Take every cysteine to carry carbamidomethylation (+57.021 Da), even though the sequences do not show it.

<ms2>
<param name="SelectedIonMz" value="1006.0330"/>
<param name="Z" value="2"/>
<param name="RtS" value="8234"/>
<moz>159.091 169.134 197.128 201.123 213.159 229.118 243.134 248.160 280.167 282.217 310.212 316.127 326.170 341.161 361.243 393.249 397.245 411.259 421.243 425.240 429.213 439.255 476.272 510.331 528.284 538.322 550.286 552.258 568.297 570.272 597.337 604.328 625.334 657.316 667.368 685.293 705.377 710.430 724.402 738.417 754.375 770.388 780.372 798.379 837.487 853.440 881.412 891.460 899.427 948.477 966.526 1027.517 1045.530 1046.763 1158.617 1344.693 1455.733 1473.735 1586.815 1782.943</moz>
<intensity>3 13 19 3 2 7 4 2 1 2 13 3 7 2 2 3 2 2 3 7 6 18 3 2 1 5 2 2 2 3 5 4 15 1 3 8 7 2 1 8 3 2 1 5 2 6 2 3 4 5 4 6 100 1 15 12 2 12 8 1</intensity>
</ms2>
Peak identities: 1045.530: y9, 197.128: int. PV, 439.255: int. EPVI, 625.334: int. PVIEW, 1158.617: y10, 310.212: int. PVI, 169.134: int. PV-CO, 1344.693: y11, 1473.735: y12, 1586.815: y13, 738.417: int. PVIEWI, 685.293: int. PGWTQD, 229.118: b2, 705.377: y6, 425.240: b4, 326.170: b3, 429.213: int. IEW, 853.440: b7, 1027.517: y9-H2O, 538.322: b5, 948.477: y8, 243.134: int. IE, 966.526: b8, 604.328: y5, 476.272: y4, 159.091: immonium W, 667.368: b6, 201.123: a2, 316.127: int. EW, 891.460: y7, 397.245: a4, 341.161: int. PGW, 213.159: int. VI, 248.160: y2, 510.331: a5, 361.243: y3, 1455.733: y12-H2O, 528.284: int. VIEW, 1782.943: y15
Putative IDs:
1. VEPVIEWIPGWTQDLTK, probability 99%
Modifications: none
Elemental formula: C95H143N21O27
Monoisotopic mass: 2010.0462 Da
Precursor error: +2.6 ppm
Cleavages seen: 14 of 16
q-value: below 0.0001
Protein's organism: Bdellovibrio bacteriovorus
Precursor neutral mass: 2010.051 Da

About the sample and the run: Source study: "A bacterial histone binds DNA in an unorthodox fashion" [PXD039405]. Experimental condition: organism: Bdellovibrio bacteriovorus; material: cells; extract: whole cell extract; method: Q Exactive, HCD, 120 min gradient. The enzyme used for digestion was trypsin. Method used for fragmentation: HCD.